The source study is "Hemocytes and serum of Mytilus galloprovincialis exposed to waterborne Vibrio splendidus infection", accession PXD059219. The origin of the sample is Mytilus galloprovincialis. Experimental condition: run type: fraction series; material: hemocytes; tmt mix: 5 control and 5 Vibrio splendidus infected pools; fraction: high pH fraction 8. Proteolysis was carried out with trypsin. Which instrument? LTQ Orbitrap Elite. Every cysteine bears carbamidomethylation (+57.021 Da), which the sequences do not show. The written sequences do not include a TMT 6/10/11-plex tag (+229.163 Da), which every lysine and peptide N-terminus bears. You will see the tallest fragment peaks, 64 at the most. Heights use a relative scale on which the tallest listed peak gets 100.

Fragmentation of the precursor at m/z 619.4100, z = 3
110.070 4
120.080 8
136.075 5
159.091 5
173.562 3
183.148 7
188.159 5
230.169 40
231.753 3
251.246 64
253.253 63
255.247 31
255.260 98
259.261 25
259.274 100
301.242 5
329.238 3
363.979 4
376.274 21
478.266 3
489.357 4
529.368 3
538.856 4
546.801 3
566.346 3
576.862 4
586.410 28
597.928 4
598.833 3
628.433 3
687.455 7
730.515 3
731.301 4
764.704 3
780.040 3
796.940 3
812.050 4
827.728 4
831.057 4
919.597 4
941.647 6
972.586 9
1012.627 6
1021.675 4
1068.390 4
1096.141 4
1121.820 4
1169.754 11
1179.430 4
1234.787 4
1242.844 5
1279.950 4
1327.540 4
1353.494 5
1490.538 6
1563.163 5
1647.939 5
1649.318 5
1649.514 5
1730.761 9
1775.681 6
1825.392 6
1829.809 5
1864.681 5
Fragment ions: whole tag = 230.169 | a1 = 301.242 | b1 = 329.238 | y1 = 376.274 | y2 = 489.357 | b7-NH3++ = 576.862 | y3 = 586.410 | y4 = 687.455 | b5 = 941.647 | y7 = 972.586 | b7 = 1169.754
Candidates:
- VKVVGLDTPIK (90%)
Monoisotopic mass: 1855.2115 Da
Mass error: -1.8 ppm
Intensity explained: 19%
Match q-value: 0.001
Source protein: Calponin-homology (CH) domain-containing protein (MGAL_10B092334B, A0A8B6CEG0)
Species: Mytilus galloprovincialis
Stretches of unproven order: K2-V4, L6-D7